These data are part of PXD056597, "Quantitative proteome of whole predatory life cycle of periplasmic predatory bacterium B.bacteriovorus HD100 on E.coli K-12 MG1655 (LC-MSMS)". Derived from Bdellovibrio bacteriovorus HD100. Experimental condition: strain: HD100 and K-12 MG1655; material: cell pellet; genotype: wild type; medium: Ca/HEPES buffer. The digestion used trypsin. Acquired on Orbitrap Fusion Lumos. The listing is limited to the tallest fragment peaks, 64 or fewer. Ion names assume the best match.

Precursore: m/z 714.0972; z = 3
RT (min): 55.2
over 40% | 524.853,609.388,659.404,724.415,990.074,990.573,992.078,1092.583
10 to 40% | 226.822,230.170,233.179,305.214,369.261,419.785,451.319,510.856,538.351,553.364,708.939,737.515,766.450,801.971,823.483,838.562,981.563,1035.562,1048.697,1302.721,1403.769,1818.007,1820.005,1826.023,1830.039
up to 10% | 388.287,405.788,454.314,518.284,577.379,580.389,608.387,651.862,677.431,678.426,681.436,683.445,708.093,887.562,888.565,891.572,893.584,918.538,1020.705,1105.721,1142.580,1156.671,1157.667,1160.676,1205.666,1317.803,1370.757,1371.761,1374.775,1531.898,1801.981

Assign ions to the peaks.
451.319 = y1, 538.351 = y2, 609.388 = y3, 724.415 = y4, 823.483 = y5, 1035.562 = y7, 518.284 = y7^2, 1092.583 = y8, 1205.666 = y9, 1302.721 = y10, 651.862 = y10^2, 1403.769 = y11, 737.515 = b1, 369.261 = b1^2, 838.562 = b2, 419.785 = b2^2, 1048.697 = b4, 524.853 = b4^2, 1105.721 = b5, 553.364 = b5^2, 1317.803 = b7, 659.404 = b7^2, 708.939 = b8^2, 1531.898 = b9, 766.450 = b9^2, 801.971 = b10^2, 1020.705 = a4, 708.093 = precursor-18^3, 305.214 = tag ion

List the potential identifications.
[+304.2071]-K[+304.2071]TPLGPDVDASK[+304.2071] 99%

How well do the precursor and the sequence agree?
Taking 714.0980 as the calculated m/z, the error equals -1.1 ppm.